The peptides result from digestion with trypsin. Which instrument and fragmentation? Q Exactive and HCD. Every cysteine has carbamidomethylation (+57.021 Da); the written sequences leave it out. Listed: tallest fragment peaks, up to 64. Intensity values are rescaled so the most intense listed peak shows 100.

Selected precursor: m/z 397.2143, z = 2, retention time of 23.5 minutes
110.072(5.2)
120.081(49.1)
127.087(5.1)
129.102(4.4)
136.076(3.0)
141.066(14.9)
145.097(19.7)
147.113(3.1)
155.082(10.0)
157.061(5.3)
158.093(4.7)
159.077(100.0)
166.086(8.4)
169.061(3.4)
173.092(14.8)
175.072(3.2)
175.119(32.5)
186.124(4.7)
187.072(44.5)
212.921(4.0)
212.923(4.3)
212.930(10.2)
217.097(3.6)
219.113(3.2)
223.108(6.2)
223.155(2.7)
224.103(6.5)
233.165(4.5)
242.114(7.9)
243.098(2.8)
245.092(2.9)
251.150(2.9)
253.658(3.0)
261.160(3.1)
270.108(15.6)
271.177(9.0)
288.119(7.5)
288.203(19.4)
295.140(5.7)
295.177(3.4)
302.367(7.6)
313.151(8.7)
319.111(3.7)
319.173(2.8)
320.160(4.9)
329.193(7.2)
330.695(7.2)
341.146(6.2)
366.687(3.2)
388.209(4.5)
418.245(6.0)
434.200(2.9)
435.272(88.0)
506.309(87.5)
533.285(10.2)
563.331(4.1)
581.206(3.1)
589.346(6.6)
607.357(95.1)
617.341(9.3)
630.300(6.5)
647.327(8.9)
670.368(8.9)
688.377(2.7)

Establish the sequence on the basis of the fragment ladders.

Precursor m/z 397.2143, charge 2+, neutral mass 792.414 Da.

From the C-terminus, the y series, with water plus one proton (19.018) as its origin:
y1 175.119: +156.101 = R
y2 288.203: +113.084 = L/I
y3 435.272: +147.069 = F
y4 506.309: +71.037 = A
y5 607.357: +101.048 = T
Taking the last y ion from MH+ leaves 186.06 = possibly W, or A + D, or E + G (order not shown)

Series: b; read from: N-terminus; start: a proton (1.007):
b 187.072: +186.065 = possibly W, or A + D, or E + G (order not shown)
b 288.119: +101.047 = T

What the steps support is (186.065 Da)TAFLR; they leave the rest open. Read L as L or I.

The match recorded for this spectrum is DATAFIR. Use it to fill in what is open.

186.065 = DA (calculated 186.064)
The whole peptide comes to 792.413 Da, against 792.414 measured.

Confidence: secure
What each peak is: immonium F = 120.081, int. AT-CO = 145.097, int. AT-H2O = 155.082, y1-NH3 = 158.093, a2 = 159.077, b2-H2O = 169.061, int. AT = 173.092, y1 = 175.119, b2 = 187.072, int. AF = 219.113, int. FI-CO = 233.165, y4++ = 253.658, int. FI = 261.160, b3-H2O = 270.108, y2-NH3 = 271.177, b3 = 288.119, y2 = 288.203, y5-H2O++ = 295.177, int. TAF = 320.160, y6-H2O++ = 330.695, b4-H2O = 341.146, parent-H2O++ = 388.209, y3-NH3 = 418.245, y3 = 435.272, y4 = 506.309, y5-H2O = 589.346, y5 = 607.357